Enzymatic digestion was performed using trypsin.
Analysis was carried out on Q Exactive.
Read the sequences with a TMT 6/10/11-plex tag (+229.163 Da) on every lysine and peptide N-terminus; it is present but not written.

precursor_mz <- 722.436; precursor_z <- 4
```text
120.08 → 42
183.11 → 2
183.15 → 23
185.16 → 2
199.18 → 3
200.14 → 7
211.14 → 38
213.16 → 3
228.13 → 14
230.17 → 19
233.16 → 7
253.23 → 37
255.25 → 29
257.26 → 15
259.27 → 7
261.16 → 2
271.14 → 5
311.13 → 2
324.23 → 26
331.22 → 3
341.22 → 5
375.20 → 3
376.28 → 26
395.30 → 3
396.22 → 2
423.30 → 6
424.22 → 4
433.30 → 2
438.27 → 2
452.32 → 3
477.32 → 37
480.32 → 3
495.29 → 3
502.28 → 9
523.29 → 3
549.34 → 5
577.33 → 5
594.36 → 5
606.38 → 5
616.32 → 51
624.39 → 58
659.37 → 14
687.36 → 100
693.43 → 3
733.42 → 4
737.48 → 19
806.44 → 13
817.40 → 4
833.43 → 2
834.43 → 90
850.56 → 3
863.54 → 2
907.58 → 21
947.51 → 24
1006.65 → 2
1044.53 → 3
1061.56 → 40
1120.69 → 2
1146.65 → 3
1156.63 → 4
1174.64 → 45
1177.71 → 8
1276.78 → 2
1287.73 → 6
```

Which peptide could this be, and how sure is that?
TGNNAFINLIPLLVGNVGLIFTK (prob. 0.99)

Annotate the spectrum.
- Imm-F, 120.08
- IP-28 internal, 183.15
- LV-28 internal, 185.16
- IN-28 internal, 200.14
- IP internal, 211.14
- LV internal, 213.16
- IN internal, 228.13
- tag ion, 230.17
- FI-28 internal, 233.16
- FI internal, 261.16
- VGN internal, 271.14
- LIP internal, 324.23
- b1, 331.22
- INL internal, 341.22
- FIN internal, 375.20
- y1, 376.28
- PLLV internal, 423.30
- NLIP internal, 438.27
- y2, 477.32
- PLLVG internal, 480.32
- b3, 502.28
- PLLVGN internal, 594.36
- y3-18, 606.38
- b4, 616.32
- y3, 624.39
- a5, 659.37
- b5, 687.36
- y4, 737.48
- a6, 806.44
- b6-17, 817.40
- b6, 834.43
- y5, 850.56
- y6, 907.58
- b7, 947.51
- y7, 1006.65
- b8-17, 1044.53
- b8, 1061.56
- y8, 1120.69
- a9, 1146.65
- b9-18, 1156.63
- b9, 1174.64
- y9, 1177.71
- y10, 1276.78
- b10, 1287.73

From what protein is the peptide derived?
60s acidic ribosomal protein P2 (KIW84_032598, A0A9D5B233, Pisum sativum), residues 535 to 557 (not unique: other genes encoding it, 2).